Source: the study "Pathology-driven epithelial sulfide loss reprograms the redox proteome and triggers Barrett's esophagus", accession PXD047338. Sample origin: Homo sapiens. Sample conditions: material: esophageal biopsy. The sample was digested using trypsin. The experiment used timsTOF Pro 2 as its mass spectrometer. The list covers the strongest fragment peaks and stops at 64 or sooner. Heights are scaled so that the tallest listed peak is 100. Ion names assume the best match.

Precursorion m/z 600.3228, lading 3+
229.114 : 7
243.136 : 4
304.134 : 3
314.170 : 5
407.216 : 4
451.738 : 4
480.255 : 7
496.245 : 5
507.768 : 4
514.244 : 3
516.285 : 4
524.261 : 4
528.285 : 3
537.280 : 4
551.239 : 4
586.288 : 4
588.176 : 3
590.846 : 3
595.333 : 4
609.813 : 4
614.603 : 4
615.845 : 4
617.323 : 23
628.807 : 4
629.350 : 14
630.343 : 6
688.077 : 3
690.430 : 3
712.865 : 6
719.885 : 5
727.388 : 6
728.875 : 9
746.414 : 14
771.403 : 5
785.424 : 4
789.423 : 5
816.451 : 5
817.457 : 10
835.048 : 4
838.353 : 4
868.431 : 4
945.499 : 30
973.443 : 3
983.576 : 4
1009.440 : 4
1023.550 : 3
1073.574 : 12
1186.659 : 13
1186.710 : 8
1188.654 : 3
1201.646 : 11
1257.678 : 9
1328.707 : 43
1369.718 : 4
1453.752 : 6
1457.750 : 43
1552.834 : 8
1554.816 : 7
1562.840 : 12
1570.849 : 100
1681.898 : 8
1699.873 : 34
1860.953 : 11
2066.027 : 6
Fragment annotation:
| m/z | ion |
|---|---|
| 617.323 | y5 |
| 816.451 | y7 +AK |
| 945.499 | y8 +Q[Deamidated] |
| 1073.574 | y9 +Q |
| 537.280 | y9++ |
| 1186.659 | y10 +L |
| 1257.678 | y11 +A |
| 629.350 | y11++ |
| 1328.707 | y12 +A |
| 1457.750 | y13 +E |
| 1570.849 | y14 +L |
| 1699.873 | y15 +E |
| 229.114 | b2 +VE |
| 528.285 | y9-H2O++ |
| 1552.834 | y14-H2O |
| 1681.898 | y15-H2O |
| 314.170 | int. LEA |
Interpretation: VELEAALQQ[Deamidated]AKEELAR
Estimated probability: 90%
Monoisotopic mass: 1797.9472 Da
Cleavages seen: 10 of 15
Measured neutral mass: 1797.947 Da